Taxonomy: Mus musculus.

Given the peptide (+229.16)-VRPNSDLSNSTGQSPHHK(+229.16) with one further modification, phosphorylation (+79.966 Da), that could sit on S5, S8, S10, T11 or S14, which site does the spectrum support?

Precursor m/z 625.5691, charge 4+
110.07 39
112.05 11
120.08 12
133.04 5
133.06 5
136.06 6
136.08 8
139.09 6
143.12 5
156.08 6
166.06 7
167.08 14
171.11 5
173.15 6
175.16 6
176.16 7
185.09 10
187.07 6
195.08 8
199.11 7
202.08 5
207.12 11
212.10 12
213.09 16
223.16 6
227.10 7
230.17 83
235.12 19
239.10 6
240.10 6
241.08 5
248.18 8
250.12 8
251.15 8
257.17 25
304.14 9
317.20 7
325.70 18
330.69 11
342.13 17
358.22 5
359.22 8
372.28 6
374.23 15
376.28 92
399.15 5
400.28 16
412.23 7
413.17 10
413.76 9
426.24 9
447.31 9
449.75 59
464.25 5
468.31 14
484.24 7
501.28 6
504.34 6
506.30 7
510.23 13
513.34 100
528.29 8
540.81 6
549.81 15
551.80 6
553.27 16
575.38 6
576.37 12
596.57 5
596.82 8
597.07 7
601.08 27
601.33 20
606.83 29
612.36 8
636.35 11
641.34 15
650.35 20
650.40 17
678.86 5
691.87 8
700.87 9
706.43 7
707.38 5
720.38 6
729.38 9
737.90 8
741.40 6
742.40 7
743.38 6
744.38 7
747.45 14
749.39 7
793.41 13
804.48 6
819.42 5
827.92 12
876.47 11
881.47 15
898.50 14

Position of the modification: S14. Written out: (+229.16)-VRPNSDLSNSTGQS(+79.97)PHHK(+229.16). On the basis of b11^2+ at 700.87, b12^2+ at 729.38 and b13^2+ at 793.41, the site that fits is S14, not T11. ion(s): b10^2+ at 650.35, b12^2+ at 729.38 and b13^2+ at 793.41 | fits: S14 | does not fit: S10. Localization to S14 is in line with b8^2+ at 549.81, b9^2+ at 606.83 and b10^2+ at 650.35; localization to S8 is not.

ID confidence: confident
Labelled peaks: 110.07 [imm(H)], 202.08 [internal-NS], 207.12 [internal-PH-CO], 212.10 [internal-PN], 230.17 [intact tag], 235.12 [internal-PH], 257.17 [y2^2+], 325.70 [y3^2+], 374.23 [y4^2+], 376.28 [y1], 449.75 [b6^2+], 468.31 [b2-NH3], 501.28 [y7-H3PO4^2+], 506.30 [b7^2+], 513.34 [y2], 540.81 [b8-H2O^2+], 549.81 [b8^2+], 551.80 [y8-H3PO4^2+], 601.08 [p-H3PO4^4+], 601.33 [p-H3PO4^4+ M+1], 606.83 [b9^2+], 641.34 [b10-H2O^2+], 650.35 [b10^2+], 650.40 [y3], 691.87 [b11-H2O^2+], 700.87 [b11^2+], 720.38 [b12-H2O^2+], 729.38 [b12^2+], 747.45 [y4], 793.41 [b13^2+], 827.92 [b14-H3PO4^2+], 881.47 [b6-NH3], 898.50 [b6]